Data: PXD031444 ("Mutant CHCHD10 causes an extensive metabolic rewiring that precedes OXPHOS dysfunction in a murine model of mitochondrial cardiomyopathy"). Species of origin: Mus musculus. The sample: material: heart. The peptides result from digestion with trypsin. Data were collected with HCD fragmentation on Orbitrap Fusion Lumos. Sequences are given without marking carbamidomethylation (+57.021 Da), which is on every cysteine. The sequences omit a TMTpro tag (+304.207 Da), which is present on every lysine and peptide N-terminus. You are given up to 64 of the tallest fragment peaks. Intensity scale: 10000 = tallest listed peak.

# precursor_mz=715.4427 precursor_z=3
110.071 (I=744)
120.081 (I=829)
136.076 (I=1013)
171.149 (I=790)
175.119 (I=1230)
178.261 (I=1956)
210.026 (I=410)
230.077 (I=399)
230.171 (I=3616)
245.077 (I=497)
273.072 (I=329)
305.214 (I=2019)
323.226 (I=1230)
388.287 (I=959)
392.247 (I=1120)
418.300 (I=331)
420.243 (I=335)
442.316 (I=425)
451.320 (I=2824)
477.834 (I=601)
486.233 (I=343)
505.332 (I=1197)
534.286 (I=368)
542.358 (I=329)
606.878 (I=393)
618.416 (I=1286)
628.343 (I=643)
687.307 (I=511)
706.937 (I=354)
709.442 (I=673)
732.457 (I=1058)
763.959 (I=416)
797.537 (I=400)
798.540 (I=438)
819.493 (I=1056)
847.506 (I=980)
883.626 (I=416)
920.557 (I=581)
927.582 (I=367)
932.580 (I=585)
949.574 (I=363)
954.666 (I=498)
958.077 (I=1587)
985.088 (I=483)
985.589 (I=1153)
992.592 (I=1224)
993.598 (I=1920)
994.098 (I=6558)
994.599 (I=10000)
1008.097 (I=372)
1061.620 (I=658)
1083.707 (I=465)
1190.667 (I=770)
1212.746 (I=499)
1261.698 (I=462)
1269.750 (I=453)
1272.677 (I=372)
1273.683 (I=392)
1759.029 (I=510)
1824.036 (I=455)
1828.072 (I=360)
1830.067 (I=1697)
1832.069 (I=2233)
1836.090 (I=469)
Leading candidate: SLLNSLEEAKK 0.99
Mods: only the fixed ones
Molecular formula: C77[13C]21H169N17[15N]6O28
Error: +1.3 ppm
Share of listed intensity explained: 28%
Bonds covered: 10 of 10
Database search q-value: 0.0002
Protein: Clusterin (Clu, Q06890)
Protein's organism: Mus musculus
Measured neutral mass: 2143.306 Da
Order not shown by the fragments: none
Peak annotations: {"y1": 451.320, "whole tag": 305.214, "b3": 618.416, "b2": 505.332, "b1": 392.247, "b4": 732.457, "b5": 819.493, "b10(2+)": 847.506, "b8": 1190.667, "precursor-18(3+)": 709.442, "b7": 1061.620, "y3(2+)": 477.834, "b6": 932.580, "y5": 1212.746, "y3": 954.666, "y4": 1083.707, "b9": 1261.698, "y2(2+)": 442.316, "y8(2+)": 763.959, "y2": 883.626, "y5(2+)": 606.878, "y7(2+)": 706.937, "y4(2+)": 542.358}